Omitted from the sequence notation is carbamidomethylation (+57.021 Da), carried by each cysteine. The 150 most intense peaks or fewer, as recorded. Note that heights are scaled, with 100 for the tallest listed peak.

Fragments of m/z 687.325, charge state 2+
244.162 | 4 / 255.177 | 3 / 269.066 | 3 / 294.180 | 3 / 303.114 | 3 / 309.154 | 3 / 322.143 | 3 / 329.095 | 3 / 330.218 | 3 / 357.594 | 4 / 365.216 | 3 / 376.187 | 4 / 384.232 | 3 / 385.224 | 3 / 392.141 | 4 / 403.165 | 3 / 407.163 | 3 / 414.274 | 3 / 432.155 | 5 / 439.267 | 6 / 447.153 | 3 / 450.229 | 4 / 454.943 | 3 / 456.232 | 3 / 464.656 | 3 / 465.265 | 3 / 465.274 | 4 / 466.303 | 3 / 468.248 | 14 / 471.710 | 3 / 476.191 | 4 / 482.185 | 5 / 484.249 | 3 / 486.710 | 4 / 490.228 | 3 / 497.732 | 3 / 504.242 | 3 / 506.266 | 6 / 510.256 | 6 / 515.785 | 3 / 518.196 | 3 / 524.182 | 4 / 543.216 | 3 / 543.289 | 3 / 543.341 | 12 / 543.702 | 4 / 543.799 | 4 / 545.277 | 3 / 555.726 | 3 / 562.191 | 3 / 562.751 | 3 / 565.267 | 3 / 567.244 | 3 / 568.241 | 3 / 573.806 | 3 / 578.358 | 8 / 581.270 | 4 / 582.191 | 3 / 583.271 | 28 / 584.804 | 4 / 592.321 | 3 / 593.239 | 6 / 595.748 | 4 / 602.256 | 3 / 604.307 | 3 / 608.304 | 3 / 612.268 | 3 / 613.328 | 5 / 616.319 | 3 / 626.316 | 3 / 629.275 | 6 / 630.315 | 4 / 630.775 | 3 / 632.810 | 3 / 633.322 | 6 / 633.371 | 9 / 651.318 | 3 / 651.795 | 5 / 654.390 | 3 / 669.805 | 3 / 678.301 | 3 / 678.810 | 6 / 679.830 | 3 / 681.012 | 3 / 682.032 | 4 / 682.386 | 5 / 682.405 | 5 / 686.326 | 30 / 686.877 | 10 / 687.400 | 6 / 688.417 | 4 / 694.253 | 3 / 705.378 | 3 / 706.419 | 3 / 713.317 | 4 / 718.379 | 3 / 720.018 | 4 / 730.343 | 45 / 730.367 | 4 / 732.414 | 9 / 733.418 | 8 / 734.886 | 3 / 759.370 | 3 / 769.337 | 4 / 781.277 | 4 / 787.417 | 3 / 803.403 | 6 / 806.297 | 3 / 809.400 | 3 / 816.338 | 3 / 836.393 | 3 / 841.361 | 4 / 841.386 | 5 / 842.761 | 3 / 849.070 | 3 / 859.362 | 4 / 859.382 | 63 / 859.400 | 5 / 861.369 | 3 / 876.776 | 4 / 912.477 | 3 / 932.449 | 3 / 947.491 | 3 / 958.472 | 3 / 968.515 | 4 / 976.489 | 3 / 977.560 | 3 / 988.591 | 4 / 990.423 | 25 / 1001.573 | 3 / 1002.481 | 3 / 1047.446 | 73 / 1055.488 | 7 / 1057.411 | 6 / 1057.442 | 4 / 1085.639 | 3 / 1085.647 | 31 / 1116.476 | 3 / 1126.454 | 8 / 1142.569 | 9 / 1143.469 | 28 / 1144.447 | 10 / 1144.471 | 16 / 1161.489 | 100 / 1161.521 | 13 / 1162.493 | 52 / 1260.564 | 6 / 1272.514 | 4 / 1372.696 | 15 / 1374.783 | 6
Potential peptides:
1. LVNGMEFDSSFK (confidence 99%)
PTMs: none
Molecular formula: C61H92N14O20S
Calculated monoisotopic mass: 1372.6333 Da
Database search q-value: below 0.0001
Protein: peptidylprolyl isomerase (D1632_09790, A0A3M7LFE4)
Protein positions: 266-277
Organism: Chryseobacterium nematophagum
Fragment annotation: 294.180 (y2) | 303.114 (int. NGM) | 432.155 (int. NGME) | 450.229 (y4-H2O) | 468.248 (y4) | 486.710 (y8-H2O^2+) | 565.267 (y5-H2O) | 583.271 (y5) | 630.775 (y11^2+) | 678.810 (precursor-NH3^2+) | 713.317 (y6-NH3) | 730.343 (y6) | 841.361 (y7-H2O) | 859.382 (y7) | 990.423 (y8) | 1047.446 (y9) | 1143.469 (y10-H2O) | 1144.447 (y10-NH3) | 1144.471 (y10-H2O isotope) | 1161.489 (y10) | 1162.493 (y10 isotope) | 1260.564 (y11)

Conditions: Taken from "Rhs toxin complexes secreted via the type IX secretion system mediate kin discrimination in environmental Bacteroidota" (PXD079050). Derived from Chryseobacterium nematophagum. Sample details: material: culture supernatant (secreted proteins); genotype: wild type; time: overnight culture; extract: TCA precipitation. Peptides were produced with trypsin as the protease. Acquisition was done on timsTOF HT.